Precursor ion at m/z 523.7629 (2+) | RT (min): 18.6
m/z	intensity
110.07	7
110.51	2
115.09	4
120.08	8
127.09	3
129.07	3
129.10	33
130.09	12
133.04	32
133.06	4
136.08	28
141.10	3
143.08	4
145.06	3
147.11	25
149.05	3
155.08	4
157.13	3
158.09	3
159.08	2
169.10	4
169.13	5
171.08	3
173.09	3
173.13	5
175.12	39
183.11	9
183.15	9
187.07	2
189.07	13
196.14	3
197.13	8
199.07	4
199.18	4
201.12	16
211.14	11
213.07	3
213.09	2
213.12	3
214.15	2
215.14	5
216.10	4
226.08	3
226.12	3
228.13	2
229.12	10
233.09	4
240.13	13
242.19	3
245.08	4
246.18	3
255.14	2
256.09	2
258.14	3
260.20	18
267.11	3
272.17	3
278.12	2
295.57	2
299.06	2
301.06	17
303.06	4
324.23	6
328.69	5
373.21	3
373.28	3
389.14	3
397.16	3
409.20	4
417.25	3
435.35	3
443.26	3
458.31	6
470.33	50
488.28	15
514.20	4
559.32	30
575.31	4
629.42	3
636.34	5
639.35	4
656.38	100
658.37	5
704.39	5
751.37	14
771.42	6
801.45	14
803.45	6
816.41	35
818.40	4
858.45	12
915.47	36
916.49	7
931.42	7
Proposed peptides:
#1 MGSGEDPILK [0.99]
Modified residues: none
Chemical formula: C44H75N11O16S
Precursor error: -0.1 ppm
Bond coverage: 7 of 9
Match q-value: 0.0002
Protein's organism: Apis mellifera
Order not fixed by the main ion series: G4-D6
Fragment matches: 129.10: y1-18, 130.09: y1-17, 147.11: y1, 189.07: b2, 242.19: y2-18, 260.20: y2, 324.23: int PIL, 373.28: y3, 470.33: y4, 771.42: y7, 858.45: y8, 915.47: y9

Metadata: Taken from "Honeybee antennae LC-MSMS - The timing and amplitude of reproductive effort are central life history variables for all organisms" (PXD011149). Source organism: Apis mellifera. Protein cleavage by trypsin. Data acquired on Q Exactive.